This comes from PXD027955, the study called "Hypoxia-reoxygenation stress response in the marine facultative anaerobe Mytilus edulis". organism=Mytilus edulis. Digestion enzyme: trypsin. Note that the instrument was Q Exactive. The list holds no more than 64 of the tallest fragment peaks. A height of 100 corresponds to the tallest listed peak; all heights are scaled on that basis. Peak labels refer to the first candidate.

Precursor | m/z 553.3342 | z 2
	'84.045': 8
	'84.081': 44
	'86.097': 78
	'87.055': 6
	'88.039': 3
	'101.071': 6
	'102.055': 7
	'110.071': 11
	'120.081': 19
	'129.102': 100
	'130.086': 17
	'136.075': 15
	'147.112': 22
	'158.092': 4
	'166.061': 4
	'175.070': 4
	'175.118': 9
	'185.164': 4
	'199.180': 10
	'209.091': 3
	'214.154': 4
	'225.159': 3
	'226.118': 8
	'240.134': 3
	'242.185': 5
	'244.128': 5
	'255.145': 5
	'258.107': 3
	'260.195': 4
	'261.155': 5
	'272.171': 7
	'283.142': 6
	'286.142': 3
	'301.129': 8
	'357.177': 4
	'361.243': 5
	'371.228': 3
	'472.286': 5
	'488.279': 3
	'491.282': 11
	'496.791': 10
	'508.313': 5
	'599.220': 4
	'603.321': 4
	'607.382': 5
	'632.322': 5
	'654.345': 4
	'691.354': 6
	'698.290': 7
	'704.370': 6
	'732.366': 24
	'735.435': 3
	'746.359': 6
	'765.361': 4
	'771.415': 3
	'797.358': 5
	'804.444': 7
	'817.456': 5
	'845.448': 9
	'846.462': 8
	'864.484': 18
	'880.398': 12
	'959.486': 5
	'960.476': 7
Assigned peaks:
147.112,y1
260.195,y2
361.243,y3
508.313,y4
607.382,y5
735.435,y6
864.484,y7
496.791,y8(2+)
242.185,b2
371.228,b3
846.462,b7
129.102,y1-18
130.086,y1-17
491.282,y4-17
488.279,y8-17(2+)
225.159,b2-17
357.177,int. EQV
84.045,immonium E-18
84.081,immonium K-17
86.097,immonium L/I
101.071,immonium Q
102.055,immonium E
120.081,immonium F
First choice: LKEQVFTIK
Conf.: 99%
Mods: none; Elemental formula: C52H88N12O14; Theoretical neutral mass: 1104.6543 Da; Mass error: -0.4 ppm; Intensity explained: 60%; Source protein: ARHGDI (MEDL_63988, A0A8S3VBZ6); Protein positions: 128-136; Organism: Mytilus edulis; Neutral mass: 1104.654 Da